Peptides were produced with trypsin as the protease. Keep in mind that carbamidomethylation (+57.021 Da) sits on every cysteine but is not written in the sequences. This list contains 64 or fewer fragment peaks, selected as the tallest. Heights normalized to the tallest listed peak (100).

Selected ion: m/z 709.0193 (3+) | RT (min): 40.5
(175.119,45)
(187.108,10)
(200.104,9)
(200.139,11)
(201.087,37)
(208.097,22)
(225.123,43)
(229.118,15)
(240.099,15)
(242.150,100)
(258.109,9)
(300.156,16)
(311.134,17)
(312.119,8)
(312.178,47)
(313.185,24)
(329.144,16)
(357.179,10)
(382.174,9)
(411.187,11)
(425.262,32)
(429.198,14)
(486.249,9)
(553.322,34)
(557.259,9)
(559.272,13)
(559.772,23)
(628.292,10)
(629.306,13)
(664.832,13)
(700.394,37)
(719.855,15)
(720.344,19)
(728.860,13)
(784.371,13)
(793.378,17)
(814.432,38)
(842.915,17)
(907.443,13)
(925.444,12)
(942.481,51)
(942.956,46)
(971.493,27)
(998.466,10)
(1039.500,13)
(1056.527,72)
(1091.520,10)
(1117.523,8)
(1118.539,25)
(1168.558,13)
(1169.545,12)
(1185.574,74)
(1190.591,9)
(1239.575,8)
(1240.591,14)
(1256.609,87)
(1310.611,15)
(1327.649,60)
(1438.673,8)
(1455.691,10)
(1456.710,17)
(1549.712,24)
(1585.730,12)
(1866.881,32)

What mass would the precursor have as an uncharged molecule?
Evaluating 3 × (m/z − 1.00728) gives 2124.036 Da.

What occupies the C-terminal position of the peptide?
The residue is arginine (R).

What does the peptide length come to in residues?
The peptide has 18 residues.

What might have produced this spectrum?
LQAEVEQAAENQNFQLHR
Estimated confidence: 99%
Alternatives: none

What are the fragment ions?
175.119 y1, 200.104 internal QA, 201.087 internal AE, 225.123 b2-17, 229.118 internal EV, 240.099 internal EQ-18, 242.150 b2, 258.109 internal EQ, 300.156 internal AEV, 311.134 internal QAE-18, 312.178 y2, 313.185 b3, 329.144 internal QAE, 357.179 internal VEQ, 425.262 y3, 429.198 internal AEVE, 553.322 y4, 700.394 y5, 784.371 y13-17^2, 814.432 y6, 942.481 y7, 1039.500 y8-17, 1056.527 y8, 1168.558 y9-17, 1185.574 y9, 1239.575 y10-17, 1256.609 y10, 1310.611 y11-17, 1327.649 y11, 1438.673 y12-17, 1455.691 y12, 1866.881 y16-17

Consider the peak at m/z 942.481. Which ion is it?
That peak, m/z 942.481, is y7: the last 7 residues (QNFQLHR), charge 1+.